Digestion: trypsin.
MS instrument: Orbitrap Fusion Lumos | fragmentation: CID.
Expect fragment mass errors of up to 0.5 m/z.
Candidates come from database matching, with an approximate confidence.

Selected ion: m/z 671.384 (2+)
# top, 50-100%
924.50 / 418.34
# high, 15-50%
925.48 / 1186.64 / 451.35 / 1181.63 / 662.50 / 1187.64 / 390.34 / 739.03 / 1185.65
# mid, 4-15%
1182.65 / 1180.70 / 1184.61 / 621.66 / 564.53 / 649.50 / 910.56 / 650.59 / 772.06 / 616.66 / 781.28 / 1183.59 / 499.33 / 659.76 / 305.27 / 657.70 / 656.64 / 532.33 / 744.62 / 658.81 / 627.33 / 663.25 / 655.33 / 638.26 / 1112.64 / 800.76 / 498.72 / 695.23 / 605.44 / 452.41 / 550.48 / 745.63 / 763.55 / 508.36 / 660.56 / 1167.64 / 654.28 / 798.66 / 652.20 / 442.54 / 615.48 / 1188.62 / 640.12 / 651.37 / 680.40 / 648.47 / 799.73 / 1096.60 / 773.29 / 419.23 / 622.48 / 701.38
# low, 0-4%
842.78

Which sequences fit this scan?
{"(+304.21)-IPFTFWAR": "95%"}

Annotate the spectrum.
680.40: y5
924.50: y7
418.34: b1
763.55: b4
910.56: b5
1096.60: b6
1167.64: b7
390.34: a1
419.23: b1+i
925.48: y7+i

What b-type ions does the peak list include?
b1, b4, b5, b6 and b7.

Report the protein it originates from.
Melanoma-associated antigen D1 (MAGED1, Q9Y5V3), residues 730 to 737.

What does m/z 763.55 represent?
You are looking at b4 at m/z 763.55, which corresponds to the first 4 residues (IPFT), charge 1+.